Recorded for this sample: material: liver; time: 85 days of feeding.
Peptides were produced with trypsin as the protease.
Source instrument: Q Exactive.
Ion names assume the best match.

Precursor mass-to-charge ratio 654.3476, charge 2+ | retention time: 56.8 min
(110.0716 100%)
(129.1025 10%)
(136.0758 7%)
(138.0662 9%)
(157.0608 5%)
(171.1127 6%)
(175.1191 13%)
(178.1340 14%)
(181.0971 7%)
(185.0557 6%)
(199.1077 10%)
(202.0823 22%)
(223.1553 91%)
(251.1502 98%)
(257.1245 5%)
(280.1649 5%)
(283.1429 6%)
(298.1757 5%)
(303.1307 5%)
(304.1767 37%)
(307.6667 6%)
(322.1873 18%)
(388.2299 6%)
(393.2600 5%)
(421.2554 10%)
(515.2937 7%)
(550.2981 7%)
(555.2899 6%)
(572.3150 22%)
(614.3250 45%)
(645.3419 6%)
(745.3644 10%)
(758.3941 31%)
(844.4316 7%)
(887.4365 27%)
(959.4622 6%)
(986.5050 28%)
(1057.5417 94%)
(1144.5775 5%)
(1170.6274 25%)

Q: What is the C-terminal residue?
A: The residue is arginine (R).

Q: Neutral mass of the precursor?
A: The calculation (m/z − 1.00728) × 2 returns 1306.681 Da.

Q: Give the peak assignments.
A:
175.1191	y1
515.2937	y5
572.3150	y6
758.3941	y7
887.4365	y8
986.5050	y9
1057.5417	y10
1170.6274	y11
251.1502	b2
322.1873	b3
421.2554	b4
550.2981	b5
555.2899	y6-NH3
304.1767	b3-H2O
223.1553	a2
393.2600	a4
645.3419	parent-H2O^2+
171.1127	AV internal
110.0716	imm H

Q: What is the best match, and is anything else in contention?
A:
#1 HLAVEWGPSGVR (0.99)
Probable co-eluting peptide: SNTPTVVDGKDVMPEVNR, 3+, precursor 653.33. Ions: b2 202.0823, b3 303.1307, y3 388.2299, y5 614.3250, y6 745.3644, y7 844.4316, y8 959.4622, y10 1144.5775